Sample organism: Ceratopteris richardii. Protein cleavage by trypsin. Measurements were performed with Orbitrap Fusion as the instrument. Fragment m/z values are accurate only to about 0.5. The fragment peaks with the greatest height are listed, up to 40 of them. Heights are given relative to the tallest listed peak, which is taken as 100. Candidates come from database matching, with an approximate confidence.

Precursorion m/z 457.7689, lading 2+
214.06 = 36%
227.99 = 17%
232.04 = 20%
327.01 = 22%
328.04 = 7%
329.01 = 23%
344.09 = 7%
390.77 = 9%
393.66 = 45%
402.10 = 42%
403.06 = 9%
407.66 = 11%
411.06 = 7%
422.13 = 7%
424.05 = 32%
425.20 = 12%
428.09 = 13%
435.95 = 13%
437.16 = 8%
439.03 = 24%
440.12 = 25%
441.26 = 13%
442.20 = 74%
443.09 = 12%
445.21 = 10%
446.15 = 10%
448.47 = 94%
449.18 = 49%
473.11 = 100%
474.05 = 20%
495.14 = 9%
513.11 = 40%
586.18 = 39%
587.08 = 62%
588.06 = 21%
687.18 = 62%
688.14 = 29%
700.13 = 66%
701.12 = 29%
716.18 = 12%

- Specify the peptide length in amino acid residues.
  10 residues.

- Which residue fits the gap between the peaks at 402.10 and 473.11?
  Difference 71.01, in line with alanine (A) (residue mass 71.04).

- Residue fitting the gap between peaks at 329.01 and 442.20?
  The separation is 113.19, consistent with leucine or isoleucine (L/I) at residue mass 113.08.

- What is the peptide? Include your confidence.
  GAVTIAPSAK
Assignment confidence: very high

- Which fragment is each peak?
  {"b3": 227.99, "b4": 329.01, "y7^2": 344.09, "y8^2": 393.66, "y4": 402.10, "y4 isotope": 403.06, "b5": 442.20, "b5 isotope": 443.09, "p-H2O^2": 448.47, "y5": 473.11, "y5 isotope": 474.05, "b6-H2O": 495.14, "b6": 513.11, "y6": 586.18, "y7": 687.18, "y7 isotope": 688.14}

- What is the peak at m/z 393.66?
  m/z 393.66 corresponds to y8^2, i.e. the last 8 residues (VTIAPSAK), charge 2+.

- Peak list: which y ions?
  y4, y5, y6, y7 and y8.

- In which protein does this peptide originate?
  glutathione transferase (KP509_20G007100, A0A8T2SFS0), residues 207 to 216.

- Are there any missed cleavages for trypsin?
  No missed cleavages.